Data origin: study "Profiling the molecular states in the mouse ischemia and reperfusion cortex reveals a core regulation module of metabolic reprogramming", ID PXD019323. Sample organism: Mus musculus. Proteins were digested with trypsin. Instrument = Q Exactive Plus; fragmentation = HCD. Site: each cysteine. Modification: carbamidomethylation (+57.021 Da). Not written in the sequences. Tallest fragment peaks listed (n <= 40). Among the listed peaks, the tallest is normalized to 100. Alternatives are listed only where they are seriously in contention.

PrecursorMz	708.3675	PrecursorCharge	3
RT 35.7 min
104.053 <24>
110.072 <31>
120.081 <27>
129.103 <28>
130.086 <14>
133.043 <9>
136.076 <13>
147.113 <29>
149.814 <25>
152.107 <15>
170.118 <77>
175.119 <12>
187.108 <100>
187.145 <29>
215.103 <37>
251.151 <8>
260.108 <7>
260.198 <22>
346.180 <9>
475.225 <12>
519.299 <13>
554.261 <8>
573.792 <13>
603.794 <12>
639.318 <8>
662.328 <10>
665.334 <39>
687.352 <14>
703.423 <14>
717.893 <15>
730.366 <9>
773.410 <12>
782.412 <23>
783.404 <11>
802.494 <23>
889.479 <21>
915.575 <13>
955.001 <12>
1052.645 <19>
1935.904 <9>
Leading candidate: DVMK[hydroxyisobutyryl]EMGGHHIVALCVLK, highly likely, 90%
Formula: C92H155N25O26S3
Precursor mass error: +3.3 ppm
Cleavages seen: 11 of 17
Taxon: Mus musculus
Neutral mass: 2122.081 Da
Peak labels: 187.108 a2 | 215.103 b2 | 110.072 immonium H | 147.113 y1 | 129.103 y1-H2O | 104.053 immonium M | 802.494 y7 | 782.412 y14 2+ | 260.198 y2 | 889.479 y15 2+ | 1052.645 y9 | 717.893 y13 2+ | 130.086 y1-NH3 | 703.423 y6 | 519.299 y4 | 915.575 y8 | 773.410 y14-H2O 2+ | 955.001 y16 2+ | 475.225 int(MK[hydroxyisobutyryl]E) | 346.180 int(MK[hydroxyisobutyryl]) | 133.043 immonium C(cam) | 251.151 int(HI) | 260.108 int(CV)